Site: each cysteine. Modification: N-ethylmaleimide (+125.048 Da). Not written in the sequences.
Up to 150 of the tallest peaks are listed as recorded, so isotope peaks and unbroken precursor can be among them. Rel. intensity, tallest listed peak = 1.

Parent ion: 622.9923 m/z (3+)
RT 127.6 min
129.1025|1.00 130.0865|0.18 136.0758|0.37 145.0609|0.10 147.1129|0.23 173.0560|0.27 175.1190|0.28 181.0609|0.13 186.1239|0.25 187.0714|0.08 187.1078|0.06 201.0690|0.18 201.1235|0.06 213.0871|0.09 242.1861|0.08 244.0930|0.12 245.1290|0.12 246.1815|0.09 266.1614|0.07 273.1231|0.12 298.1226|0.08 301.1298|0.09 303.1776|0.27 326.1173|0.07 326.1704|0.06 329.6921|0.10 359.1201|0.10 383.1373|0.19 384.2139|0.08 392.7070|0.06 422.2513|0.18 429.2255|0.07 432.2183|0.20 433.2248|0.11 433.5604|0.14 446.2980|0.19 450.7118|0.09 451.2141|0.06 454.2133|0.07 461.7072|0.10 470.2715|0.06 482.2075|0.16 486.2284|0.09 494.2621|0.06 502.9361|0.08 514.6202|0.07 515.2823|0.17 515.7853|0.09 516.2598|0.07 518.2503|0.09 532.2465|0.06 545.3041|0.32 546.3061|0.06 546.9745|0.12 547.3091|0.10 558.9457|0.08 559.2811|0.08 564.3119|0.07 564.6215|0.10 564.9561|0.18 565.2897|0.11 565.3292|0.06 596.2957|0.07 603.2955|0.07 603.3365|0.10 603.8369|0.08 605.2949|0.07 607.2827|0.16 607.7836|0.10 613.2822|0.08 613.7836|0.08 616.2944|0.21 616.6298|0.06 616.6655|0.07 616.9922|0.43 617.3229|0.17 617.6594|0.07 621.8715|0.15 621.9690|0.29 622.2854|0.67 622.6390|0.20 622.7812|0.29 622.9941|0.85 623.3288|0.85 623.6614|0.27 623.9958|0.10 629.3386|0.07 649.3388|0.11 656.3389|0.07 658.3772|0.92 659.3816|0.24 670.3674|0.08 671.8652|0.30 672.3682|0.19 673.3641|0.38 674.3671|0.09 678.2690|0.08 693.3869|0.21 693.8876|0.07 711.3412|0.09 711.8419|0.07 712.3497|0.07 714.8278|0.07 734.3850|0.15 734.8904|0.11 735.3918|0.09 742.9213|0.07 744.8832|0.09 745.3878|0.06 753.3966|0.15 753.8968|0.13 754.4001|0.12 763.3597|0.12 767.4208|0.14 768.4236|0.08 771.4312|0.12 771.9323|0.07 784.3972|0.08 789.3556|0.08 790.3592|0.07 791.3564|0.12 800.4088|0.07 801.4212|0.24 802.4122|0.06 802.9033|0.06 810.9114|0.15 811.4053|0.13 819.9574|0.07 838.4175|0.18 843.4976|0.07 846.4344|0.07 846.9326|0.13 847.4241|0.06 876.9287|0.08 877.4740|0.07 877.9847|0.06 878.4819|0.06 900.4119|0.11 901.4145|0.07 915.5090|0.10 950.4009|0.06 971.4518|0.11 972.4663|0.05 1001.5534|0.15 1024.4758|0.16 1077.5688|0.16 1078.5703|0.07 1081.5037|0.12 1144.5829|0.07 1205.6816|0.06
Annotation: 147.1129 y(1), 246.1815 y(2), 446.2980 y(4), 658.3772 y(6), 329.6921 y(6) 2+, 843.4976 y(8), 422.2513 y(8) 2+, 515.2823 y(10) 2+, 1144.5829 y(11), 629.3386 y(12) 2+, 693.3869 y(13) 2+, 742.9213 y(14) 2+, 771.4312 y(15) 2+, 514.6202 y(15) 3+, 819.9574 y(16) 2+, 546.9745 y(16) 3+, 326.1173 b(2), 383.1373 b(3), 482.2075 b(4), 838.4175 b(7), 1024.4758 b(9), 1081.5037 b(10), 605.2949 b(11) 2+, 711.3412 b(13) 2+, 129.1025 y(1)-H2O, 130.0865 y(1)-NH3, 532.2465 b(10)-H2O 2+, 596.2957 b(11)-H2O 2+, 201.0690 a(1), 298.1226 a(2), 454.2133 a(4), 616.9922 prec-H2O 3+, 622.9941 prec 3+, 326.1704 PDL internal, 515.7853 y(10) 2+ isotope, 547.3091 y(16) 3+ isotope, 617.3229 prec-H2O 3+ isotope, 617.6594 prec-H2O 3+ 2nd isotope, 623.3288 prec 3+ isotope, 623.6614 prec 3+ 2nd isotope, 623.9958 prec 3+ 3rd isotope, 659.3816 y(6) isotope, 693.8876 y(13) 2+ isotope, 711.8419 b(13) 2+ isotope, 712.3497 b(13) 2+ 2nd isotope, 771.9323 y(15) 2+ isotope
Shortlist:
1. CPGVKLDADGKPDLSVK, 99%
PTMs: only the fixed ones
Formula: C81H135N21O27S
Precursor mass error: -0.3 ppm
Matched intensity: 41%
Protein's organism: Drosophila melanogaster
Probable second peptide in the scan: GDADYHKYLQQLEQR, 3+, precursor 621.97. Ions: 173.0560 b(2), 175.1190 y(1), 244.0930 b(3), 303.1776 y(2), 359.1201 b(4), 432.2183 y(3), 545.3041 y(4), 673.3641 y(5), 801.4212 y(6), 950.4009 b(8), 1077.5688 y(8)

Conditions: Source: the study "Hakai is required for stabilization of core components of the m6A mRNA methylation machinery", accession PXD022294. The sample analysed here came from Drosophila melanogaster. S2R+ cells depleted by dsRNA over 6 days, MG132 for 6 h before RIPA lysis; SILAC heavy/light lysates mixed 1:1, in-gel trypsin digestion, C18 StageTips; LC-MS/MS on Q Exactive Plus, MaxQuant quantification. Sample details: strain: S2R+; material: cells; genotype: control knockdown (lacZ dsRNA). Enzymatic digestion was performed using trypsin. The fragmentation method was HCD, and the measurements were made on Q Exactive Plus.